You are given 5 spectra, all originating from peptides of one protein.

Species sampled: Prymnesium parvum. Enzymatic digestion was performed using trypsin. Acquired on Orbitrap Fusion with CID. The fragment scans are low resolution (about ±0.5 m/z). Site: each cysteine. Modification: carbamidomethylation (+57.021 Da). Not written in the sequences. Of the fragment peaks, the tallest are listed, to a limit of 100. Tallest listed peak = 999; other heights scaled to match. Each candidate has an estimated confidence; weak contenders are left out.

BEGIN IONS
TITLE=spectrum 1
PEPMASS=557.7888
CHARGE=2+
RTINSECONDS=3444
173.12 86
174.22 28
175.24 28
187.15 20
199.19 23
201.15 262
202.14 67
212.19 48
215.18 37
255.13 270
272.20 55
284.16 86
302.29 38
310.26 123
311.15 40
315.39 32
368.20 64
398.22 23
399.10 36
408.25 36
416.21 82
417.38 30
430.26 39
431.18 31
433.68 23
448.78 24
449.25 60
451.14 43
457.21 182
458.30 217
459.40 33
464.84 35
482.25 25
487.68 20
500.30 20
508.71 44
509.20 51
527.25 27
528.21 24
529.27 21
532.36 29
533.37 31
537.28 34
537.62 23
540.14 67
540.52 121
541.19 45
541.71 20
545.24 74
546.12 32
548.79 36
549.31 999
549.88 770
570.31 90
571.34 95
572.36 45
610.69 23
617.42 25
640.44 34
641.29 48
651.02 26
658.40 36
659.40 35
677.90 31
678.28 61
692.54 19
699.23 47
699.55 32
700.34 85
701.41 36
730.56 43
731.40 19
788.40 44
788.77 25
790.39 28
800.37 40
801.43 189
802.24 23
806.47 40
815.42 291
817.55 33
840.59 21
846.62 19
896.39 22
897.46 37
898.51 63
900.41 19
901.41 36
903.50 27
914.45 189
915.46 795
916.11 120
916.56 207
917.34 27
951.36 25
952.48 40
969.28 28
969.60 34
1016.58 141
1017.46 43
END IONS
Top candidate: VTNTEIFYK (very strong)
Explained peaks: 173.12 a2, 201.15 b2, 310.26 y2, 398.22 b4-H2O, 416.21 b4, 417.38 b4 M+1, 457.21 y3, 527.25 b5-H2O, 545.24 b5, 546.12 b5 M+1, 570.31 y4, 641.29 b6-NH3, 658.40 b6, 788.40 b7-NH3, 800.37 y6, 897.46 y7-NH3, 914.45 y7

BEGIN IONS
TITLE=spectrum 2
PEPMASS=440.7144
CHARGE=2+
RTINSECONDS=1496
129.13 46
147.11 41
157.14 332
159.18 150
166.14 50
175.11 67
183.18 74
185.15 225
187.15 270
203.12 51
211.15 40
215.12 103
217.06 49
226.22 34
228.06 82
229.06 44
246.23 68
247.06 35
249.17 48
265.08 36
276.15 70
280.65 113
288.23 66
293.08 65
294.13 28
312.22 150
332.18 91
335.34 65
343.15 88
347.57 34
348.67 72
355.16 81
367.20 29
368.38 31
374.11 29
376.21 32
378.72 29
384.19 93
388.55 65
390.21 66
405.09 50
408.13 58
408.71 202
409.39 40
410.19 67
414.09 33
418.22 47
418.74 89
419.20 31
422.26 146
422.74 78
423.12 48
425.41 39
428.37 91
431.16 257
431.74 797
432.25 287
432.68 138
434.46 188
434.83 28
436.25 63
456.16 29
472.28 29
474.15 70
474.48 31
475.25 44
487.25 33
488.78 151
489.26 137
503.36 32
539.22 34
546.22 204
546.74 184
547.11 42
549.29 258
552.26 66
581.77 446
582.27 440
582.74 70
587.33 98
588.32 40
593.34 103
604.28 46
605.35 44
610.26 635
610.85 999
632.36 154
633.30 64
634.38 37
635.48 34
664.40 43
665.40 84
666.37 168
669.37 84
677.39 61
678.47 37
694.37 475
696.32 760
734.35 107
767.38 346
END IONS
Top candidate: IAM(+15.99)LCEK (very strong)
Explained peaks: 147.11 y1, 157.14 a2, 185.15 b2, 276.15 y2, 332.18 b3, 384.19 y6++, 418.22 y3-H2O, 431.74 parent-H2O++, 436.25 y3, 549.29 y4, 587.33 b5-H2O, 588.32 b5-H2O M+1, 696.32 y5, 734.35 b6, 767.38 y6

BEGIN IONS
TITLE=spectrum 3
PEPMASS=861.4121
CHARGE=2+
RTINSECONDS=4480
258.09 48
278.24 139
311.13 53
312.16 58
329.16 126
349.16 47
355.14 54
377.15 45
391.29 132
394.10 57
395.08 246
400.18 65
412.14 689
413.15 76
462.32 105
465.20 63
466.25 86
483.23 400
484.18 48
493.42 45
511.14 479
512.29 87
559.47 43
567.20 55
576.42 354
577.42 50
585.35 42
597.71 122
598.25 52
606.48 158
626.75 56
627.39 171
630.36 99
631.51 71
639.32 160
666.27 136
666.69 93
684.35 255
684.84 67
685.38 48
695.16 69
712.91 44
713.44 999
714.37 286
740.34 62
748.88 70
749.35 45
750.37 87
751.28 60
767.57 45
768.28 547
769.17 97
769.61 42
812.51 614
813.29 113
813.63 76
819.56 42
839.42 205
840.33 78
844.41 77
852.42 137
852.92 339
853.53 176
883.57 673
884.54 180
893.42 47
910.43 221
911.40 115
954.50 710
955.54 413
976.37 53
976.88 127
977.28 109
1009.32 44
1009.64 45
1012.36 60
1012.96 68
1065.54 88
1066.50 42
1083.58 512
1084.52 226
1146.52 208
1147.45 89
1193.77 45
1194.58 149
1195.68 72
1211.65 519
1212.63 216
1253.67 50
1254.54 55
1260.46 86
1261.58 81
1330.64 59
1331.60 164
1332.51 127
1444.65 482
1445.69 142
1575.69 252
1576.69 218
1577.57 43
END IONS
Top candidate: (-17.03)-QNEGVQEAAVHNALMK (very strong)
Explained peaks: 278.24 y2, 355.14 b3, 391.29 y3, 394.10 b4-H2O, 395.08 b4-NH3, 412.14 b4, 413.15 b4 M+1, 462.32 y4, 483.23 a5, 511.14 b5, 512.29 b5 M+1, 576.42 y5, 577.42 y5 M+1, 606.48 y11++, 639.32 b6, 666.27 b13++, 684.35 y13++, 713.44 y6, 714.37 y6 M+1, 740.34 a7, 748.88 y14++, 750.37 b7-H2O, 768.28 b7, 769.17 b7 M+1, 812.51 y7, 839.42 b8, 840.33 b8 M+1, 852.42 parent-H2O++, 883.57 y8, 884.54 y8 M+1, 893.42 b9-NH3, 910.43 b9, 911.40 b9 M+1, 954.50 y9, 955.54 y9 M+1, 1065.54 y10-H2O, 1083.58 y10, 1084.52 y10 M+1, 1146.52 b11, 1147.45 b11 M+1, 1193.77 y11-H2O, 1194.58 y11-NH3, 1195.68 y11-NH3 M+1, 1211.65 y11, 1212.63 y11 M+1, 1260.46 b12, 1261.58 b12 M+1, 1331.60 b13, 1332.51 b13 M+1, 1444.65 b14, 1445.69 b14 M+1, 1575.69 b15, 1576.69 b15 M+1

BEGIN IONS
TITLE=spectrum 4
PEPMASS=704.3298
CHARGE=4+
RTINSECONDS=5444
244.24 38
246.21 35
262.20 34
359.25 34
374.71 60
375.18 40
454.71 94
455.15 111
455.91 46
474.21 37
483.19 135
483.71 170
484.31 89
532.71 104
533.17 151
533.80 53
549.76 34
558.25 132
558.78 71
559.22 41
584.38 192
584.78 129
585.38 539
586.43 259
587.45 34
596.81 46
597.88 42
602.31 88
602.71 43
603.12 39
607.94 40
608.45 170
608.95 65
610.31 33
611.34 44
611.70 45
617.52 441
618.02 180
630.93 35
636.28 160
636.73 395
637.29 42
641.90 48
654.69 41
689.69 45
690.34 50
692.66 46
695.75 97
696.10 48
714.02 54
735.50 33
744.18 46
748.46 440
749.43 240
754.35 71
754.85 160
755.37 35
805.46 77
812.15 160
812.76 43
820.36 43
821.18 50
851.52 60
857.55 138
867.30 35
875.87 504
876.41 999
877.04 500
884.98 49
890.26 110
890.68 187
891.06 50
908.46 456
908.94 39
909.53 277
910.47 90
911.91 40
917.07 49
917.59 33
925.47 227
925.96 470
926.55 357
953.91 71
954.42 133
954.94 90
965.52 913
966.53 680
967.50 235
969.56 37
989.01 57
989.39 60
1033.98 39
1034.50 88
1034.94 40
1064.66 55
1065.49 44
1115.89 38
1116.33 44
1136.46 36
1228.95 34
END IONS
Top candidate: AHDASEYQNVIHAADQVGCYPELVK (very strong)
Explained peaks: 246.21 y2, 359.25 y3, 454.71 y7++, 483.19 y8++, 532.71 y9++, 558.25 b10++, 584.38 b16+++, 585.38 y5, 586.43 y5 M+1, 611.34 b6, 617.52 b17+++, 636.73 b18+++, 748.46 y6, 749.43 y6 M+1, 754.35 b14++, 812.15 b15++, 875.87 b16++, 908.46 y7, 925.47 b17++, 954.42 b18++, 965.52 y8, 966.53 y8 M+1, 1033.98 b19++, 1064.66 y9, 1065.49 y9 M+1

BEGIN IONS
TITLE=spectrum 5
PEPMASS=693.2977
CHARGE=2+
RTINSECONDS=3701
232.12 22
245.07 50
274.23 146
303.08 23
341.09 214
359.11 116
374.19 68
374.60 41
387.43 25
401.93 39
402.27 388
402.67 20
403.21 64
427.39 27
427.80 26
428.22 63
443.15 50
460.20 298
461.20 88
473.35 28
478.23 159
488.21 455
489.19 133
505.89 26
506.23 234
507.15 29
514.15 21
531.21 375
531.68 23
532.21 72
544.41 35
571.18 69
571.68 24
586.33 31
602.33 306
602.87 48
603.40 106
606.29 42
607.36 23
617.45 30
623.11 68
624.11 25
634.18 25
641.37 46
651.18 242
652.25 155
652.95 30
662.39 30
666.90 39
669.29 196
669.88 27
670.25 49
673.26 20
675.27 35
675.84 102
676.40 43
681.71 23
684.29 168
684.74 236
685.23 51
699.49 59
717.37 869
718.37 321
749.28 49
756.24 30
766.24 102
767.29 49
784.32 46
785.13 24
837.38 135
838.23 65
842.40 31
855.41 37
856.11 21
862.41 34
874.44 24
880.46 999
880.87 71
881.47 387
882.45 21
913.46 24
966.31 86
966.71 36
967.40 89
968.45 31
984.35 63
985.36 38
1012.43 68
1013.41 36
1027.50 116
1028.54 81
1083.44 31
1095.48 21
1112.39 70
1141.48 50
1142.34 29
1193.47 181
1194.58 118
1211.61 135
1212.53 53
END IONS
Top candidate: EDNFYDAEQVR (very strong)
Explained peaks: 245.07 b2, 274.23 y2, 341.09 b3-H2O, 359.11 b3, 402.27 y3, 478.23 a4, 488.21 b4-H2O, 506.23 b4, 507.15 b4 M+1, 531.21 y4, 602.33 y5, 651.18 b5-H2O, 669.29 b5, 684.29 parent-H2O++, 717.37 y6, 718.37 y6 M+1, 766.24 b6-H2O, 784.32 b6, 785.13 b6 M+1, 837.38 b7-H2O, 855.41 b7, 862.41 y7-H2O, 880.46 y7, 966.31 b8-H2O, 967.40 b8-NH3, 968.45 b8-NH3 M+1, 984.35 b8, 985.36 b8 M+1, 1027.50 y8, 1028.54 y8 M+1, 1095.48 b9-NH3, 1112.39 b9, 1141.48 y9, 1142.34 y9 M+1, 1193.47 b10-H2O, 1194.58 b10-H2O M+1, 1211.61 b10, 1212.53 b10 M+1

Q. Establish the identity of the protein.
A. Clathrin heavy chain (AB1Y20_005212, A0AB34J4Q6).

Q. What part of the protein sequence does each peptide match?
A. IAMLCEK (14-20), EDNFYDAEQVR (151-161), QNEGVQEAAVHNALMK (267-282), AHDASEYQNVIHAADQVGCYPELVK (532-556), VTNTEIFYK (799-807).

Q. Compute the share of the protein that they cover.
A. A total of 68 of 1069 residues (6%).